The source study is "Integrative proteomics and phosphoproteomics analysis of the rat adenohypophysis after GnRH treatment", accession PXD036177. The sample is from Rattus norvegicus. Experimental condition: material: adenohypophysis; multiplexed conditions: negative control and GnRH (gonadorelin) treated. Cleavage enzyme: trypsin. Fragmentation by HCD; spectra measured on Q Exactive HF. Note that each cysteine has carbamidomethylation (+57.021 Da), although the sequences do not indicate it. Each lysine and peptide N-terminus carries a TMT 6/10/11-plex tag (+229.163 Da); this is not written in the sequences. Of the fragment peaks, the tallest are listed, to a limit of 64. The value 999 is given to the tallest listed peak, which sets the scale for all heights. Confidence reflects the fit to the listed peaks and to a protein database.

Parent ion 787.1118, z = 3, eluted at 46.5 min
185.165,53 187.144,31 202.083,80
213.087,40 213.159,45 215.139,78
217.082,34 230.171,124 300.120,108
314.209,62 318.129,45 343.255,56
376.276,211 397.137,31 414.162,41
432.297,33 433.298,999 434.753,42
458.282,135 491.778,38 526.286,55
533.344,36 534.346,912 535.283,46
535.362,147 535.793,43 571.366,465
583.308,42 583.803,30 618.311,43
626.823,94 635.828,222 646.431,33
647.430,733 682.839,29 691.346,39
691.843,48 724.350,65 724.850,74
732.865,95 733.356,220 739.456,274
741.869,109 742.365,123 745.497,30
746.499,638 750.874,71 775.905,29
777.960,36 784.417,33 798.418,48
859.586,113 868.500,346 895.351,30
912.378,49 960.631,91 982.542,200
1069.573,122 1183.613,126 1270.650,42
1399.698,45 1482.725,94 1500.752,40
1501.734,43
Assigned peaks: 376.28 y1; 433.30 y2; 534.35 y3; 647.43 y4; 746.50 y5; 859.59 y6; 960.63 y7; 343.26 b1; 458.28 b2; 571.37 b3; 739.46 b5; 868.50 b6; 982.54 b7; 1069.57 b8; 1183.61 b9; 1270.65 b10; 1399.70 b11; 1500.75 b12; 1482.73 b12-H2O; 185.17 int IV-CO; 187.14 int TI-CO; 202.08 int NS; 213.16 int IV; 215.14 int TI; 217.08 int SE; 300.12 int SET-H2O; 314.21 int TIV; 318.13 int SET; 230.17 tag ion
Candidate: IDLPAENSNSETIVITGK
Probability correct: 99%
Mods: only the fixed ones; Error: +3.7 ppm; Explained intensity: 74%; Protein: Vigilin (Hdlbp, Q9Z1A6); Measured neutral mass: 2358.314 Da; Stretches of unproven order: P4-A5